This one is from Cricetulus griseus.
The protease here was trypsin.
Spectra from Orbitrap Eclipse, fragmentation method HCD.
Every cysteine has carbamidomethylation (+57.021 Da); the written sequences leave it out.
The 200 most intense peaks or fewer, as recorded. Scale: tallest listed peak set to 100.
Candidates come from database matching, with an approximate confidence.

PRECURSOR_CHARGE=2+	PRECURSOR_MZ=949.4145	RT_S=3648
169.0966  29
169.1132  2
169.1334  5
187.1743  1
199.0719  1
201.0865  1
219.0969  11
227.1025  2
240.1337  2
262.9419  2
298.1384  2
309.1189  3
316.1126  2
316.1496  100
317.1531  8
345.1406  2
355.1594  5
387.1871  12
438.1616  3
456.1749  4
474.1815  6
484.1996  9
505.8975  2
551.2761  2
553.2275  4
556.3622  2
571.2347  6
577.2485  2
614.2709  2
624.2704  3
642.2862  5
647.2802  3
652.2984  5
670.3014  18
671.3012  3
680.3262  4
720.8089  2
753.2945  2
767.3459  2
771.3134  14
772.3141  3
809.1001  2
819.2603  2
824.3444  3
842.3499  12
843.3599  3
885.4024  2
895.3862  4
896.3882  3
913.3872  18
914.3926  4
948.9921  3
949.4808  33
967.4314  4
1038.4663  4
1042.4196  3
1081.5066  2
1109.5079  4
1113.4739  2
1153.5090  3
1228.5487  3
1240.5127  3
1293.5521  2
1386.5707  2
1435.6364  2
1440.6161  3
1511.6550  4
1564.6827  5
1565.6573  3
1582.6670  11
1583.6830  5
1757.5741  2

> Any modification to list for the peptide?
No.

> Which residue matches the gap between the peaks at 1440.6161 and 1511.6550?
gap=71.0389; residue=alanine (A); residue mass=71.0371

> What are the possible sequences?
1. EAGSEPVPEQESAEAAPAE (confident, 99%)

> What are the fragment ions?
internal-AP = 169.0966 | b2 = 201.0865 | y2 = 219.0969 | internal-EP = 227.1025 | internal-AAP = 240.1337 | y3-H2O = 298.1384 | y3 = 316.1496 | y3 isotope = 317.1531 | b4 = 345.1406 | internal-PEQ = 355.1594 | y4 = 387.1871 | b5-H2O = 456.1749 | b5 = 474.1815 | internal-PEQE = 484.1996 | b6-H2O = 553.2275 | b6 = 571.2347 | b7-H2O = 652.2984 | b7 = 670.3014 | b7 isotope = 671.3012 | internal-PVPEQE = 680.3262 | b8 = 767.3459 | y11-H2O = 1113.4739 | b11 = 1153.5090 | y12 = 1228.5487 | b12 = 1240.5127 | b13-H2O = 1293.5521 | b14 = 1440.6161 | b15 = 1511.6550 | b16-H2O = 1564.6827 | b16-NH3 = 1565.6573 | b16 = 1582.6670 | b16 isotope = 1583.6830

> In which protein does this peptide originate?
Pre-mRNA 3'-end-processing factor FIP1 (Fip1l1, A0A8C2MHX1), residues 586 to 604.